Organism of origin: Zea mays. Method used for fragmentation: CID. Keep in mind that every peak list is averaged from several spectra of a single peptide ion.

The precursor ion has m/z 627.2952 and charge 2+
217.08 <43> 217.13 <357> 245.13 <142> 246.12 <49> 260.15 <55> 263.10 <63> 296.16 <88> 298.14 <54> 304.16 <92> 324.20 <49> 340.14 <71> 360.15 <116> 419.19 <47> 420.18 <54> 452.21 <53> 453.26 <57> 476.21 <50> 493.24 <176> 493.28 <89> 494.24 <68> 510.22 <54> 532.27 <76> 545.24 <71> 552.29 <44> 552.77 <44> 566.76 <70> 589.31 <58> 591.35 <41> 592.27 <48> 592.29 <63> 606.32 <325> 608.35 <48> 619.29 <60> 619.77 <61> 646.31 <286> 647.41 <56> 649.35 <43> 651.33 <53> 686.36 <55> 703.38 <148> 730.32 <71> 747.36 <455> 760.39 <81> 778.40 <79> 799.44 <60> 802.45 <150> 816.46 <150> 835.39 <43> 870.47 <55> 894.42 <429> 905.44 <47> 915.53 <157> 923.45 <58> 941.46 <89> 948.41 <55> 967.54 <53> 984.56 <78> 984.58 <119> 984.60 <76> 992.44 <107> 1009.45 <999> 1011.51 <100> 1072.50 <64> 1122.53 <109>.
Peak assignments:
- 304.16: y2 +ER
- 419.19: y3 +D
- 532.27: y4 +L
- 646.31: y5 +N
- 747.36: y6 +T
- 894.42: y7 +F
- 1009.45: y8 +D
- 1122.53: y9 +I
- 245.13: b2 +MI
- 360.15: b3 +D
- 835.39: b7
- 730.32: y6-NH3
- 992.44: y8-NH3
- 552.77: y9-H2O²⁺
- 217.13: a2
- 263.10: internal-DF
Top candidate: MIDFTNLDER (prob. 99%)
Calculated mass: 1252.5758 Da; Matched intensity: 48%; Bonds covered: 8 of 9; Order taken from the database: E9-R10